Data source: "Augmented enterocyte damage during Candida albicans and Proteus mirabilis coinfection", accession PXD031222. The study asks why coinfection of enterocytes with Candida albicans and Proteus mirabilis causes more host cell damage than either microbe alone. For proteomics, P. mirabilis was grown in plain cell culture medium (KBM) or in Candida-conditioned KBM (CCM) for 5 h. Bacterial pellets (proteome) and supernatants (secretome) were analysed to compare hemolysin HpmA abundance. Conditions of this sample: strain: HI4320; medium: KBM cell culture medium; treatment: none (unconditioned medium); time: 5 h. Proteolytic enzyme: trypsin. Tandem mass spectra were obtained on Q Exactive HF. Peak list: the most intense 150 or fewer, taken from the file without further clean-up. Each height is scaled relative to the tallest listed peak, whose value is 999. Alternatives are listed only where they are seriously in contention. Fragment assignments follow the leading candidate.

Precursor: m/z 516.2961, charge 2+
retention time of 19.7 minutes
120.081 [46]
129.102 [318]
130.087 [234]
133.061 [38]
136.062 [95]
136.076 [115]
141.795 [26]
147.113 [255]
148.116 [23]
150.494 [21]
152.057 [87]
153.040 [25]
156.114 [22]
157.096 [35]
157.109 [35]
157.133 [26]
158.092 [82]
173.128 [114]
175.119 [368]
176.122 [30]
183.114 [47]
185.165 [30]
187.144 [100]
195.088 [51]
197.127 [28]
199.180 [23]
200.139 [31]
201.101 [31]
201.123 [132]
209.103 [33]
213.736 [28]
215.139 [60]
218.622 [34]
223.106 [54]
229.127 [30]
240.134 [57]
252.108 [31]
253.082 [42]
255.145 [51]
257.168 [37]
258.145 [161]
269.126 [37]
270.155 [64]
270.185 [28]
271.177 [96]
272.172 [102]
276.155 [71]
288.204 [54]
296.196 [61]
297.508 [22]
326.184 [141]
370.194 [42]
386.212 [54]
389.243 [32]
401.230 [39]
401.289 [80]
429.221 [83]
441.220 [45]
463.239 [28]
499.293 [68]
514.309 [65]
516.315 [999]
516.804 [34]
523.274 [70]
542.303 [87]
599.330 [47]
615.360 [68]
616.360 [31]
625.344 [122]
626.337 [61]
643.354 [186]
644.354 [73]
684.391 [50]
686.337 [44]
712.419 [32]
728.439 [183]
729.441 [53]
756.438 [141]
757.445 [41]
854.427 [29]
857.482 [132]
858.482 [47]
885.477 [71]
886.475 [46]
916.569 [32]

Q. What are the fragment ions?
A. 147.113 = y1 +K; 276.155 = y2 +E; 389.243 = y3 +L; 429.221 = b4; 542.303 = b5 +I; 643.354 = b6 +T; 756.438 = b7 +L; 885.477 = b8 +E; 129.102 = y1-H2O; 130.087 = y1-NH3; 258.145 = y2-H2O; 857.482 = y8-H2O; 625.344 = b6-H2O; 514.309 = a5; 615.360 = a6; 728.439 = a7; 148.116 = y1 iso1; 616.360 = a6 iso1; 644.354 = b6 iso1; 729.441 = a7 iso1; 757.445 = b7 iso1; 858.482 = y8-H2O iso1; 886.475 = b8 iso1

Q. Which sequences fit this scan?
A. RGQSITLEK [almost certain, 99%]

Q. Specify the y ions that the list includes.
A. y1, y2 and y3.

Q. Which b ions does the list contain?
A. b4, b5, b6, b7 and b8.

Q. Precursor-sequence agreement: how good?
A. The error is +0.5 ppm, given a calculated m/z of 516.2958.